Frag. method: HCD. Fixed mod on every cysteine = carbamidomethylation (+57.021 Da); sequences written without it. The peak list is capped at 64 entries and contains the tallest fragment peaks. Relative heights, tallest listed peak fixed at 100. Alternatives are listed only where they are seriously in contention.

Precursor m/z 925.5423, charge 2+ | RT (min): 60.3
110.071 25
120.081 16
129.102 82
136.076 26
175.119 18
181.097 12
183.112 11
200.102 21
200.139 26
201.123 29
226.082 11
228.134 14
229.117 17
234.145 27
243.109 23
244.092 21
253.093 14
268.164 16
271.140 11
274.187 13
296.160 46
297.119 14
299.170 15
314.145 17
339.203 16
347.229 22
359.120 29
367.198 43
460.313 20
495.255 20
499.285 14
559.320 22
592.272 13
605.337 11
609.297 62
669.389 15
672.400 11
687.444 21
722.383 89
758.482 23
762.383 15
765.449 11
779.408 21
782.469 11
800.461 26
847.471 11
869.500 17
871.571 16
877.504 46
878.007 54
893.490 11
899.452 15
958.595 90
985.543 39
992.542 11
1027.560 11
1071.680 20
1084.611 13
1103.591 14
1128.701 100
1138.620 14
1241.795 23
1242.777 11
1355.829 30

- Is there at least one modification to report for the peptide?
  Yes - cyclisation to pyroglutamate on the N-terminus.

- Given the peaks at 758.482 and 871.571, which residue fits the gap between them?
  A gap of 113.089 fits leucine or isoleucine (L/I), residue mass 113.084.

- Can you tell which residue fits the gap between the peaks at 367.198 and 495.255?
  The two peaks differ by 128.057; this matches glutamine (Q), residue mass 128.059.

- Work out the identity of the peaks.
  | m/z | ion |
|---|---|
| 234.145 | y2 |
| 347.229 | y3 |
| 460.313 | y4 |
| 687.444 | y6 |
| 758.482 | y7 |
| 871.571 | y8 |
| 958.595 | y9 |
| 1071.680 | y10 |
| 1128.701 | y11 |
| 1241.795 | y12 |
| 1355.829 | y13 |
| 296.160 | b3 |
| 367.198 | b4 |
| 495.255 | b5 |
| 609.297 | b6 |
| 722.383 | b7 |
| 779.408 | b8 |
| 129.102 | y1-H2O |
| 592.272 | b6-NH3 |
| 762.383 | b8-NH3 |
| 268.164 | a3 |
| 339.203 | a4 |
| 183.112 | internal IS-H2O |
| 200.102 | internal AQ |
| 200.139 | internal NL-CO |
| 201.123 | internal IS |
| 228.134 | internal NL |
| 243.109 | internal QN |
| 271.140 | internal AAQ |
| 299.170 | internal LAN |
| 314.145 | internal AQN |

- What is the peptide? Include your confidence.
  (pyro)-QLAAQNLGISLANLLLSK
Match confidence: 0.99

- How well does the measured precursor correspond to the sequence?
  The m/z calculates to 925.5409, so the error is +1.5 ppm.

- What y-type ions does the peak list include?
  y2, y3, y4, y6, y7, y8, y9, y10, y11, y12 and y13.

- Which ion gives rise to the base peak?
  m/z: 1128.701 | Ion: y11 | Description: the last 11 residues (GISLANLLLSK), charge 1+

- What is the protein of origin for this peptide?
  Porphobilinogen deaminase (HMBS, P08397), residues 328 to 345.